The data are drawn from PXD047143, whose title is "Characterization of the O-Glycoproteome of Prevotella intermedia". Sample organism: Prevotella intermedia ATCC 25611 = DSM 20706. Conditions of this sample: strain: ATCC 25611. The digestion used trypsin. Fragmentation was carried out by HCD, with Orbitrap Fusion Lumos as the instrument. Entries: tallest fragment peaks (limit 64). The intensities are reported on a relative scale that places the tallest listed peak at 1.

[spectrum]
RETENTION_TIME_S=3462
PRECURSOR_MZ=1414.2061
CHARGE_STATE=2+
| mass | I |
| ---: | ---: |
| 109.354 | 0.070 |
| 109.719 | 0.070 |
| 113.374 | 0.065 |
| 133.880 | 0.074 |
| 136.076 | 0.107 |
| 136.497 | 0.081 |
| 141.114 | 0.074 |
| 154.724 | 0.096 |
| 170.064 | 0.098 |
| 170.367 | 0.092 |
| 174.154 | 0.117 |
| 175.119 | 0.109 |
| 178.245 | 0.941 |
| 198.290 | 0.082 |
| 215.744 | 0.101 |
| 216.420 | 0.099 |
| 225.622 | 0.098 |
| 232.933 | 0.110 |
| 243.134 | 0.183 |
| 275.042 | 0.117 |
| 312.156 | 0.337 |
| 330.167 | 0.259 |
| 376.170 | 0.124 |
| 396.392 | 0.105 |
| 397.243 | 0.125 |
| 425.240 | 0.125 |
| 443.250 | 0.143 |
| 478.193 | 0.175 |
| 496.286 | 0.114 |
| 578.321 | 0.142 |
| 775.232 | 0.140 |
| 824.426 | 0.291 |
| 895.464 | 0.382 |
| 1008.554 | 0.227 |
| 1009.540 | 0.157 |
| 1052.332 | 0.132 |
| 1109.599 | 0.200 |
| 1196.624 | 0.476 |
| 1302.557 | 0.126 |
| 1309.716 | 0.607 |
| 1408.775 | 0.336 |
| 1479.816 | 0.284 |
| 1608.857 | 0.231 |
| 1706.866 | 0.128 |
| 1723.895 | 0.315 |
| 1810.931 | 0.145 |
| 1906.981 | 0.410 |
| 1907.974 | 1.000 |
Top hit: LESIYAQDPSN[+0.9840]EAVLSTLASTYNALR (fairly confident)
Modifications: deamidation on N11 | Precursor mass error: +1.9 ppm | Cleavages seen: 16 of 25 | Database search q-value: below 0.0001 | Neutral mass: 2826.398 Da | Residues whose order the peaks leave open: L1-E2, Y5-D8, S20-L25
Peak annotations: 1907.974: y18; 1309.716: y12; 1196.624: y11; 895.464: y8; 312.156: b3-H2O; 1408.775: y13; 1723.895: y16; 824.426: y7; 1479.816: y14; 330.167: b3; 1608.857: y15; 1008.554: y9; 1109.599: y10; 243.134: b2; 478.193: internal YAQD; 1810.931: y17; 443.250: b4; 1706.866: y16-NH3; 425.240: b4-H2O; 175.119: y1; 136.076: Y immonium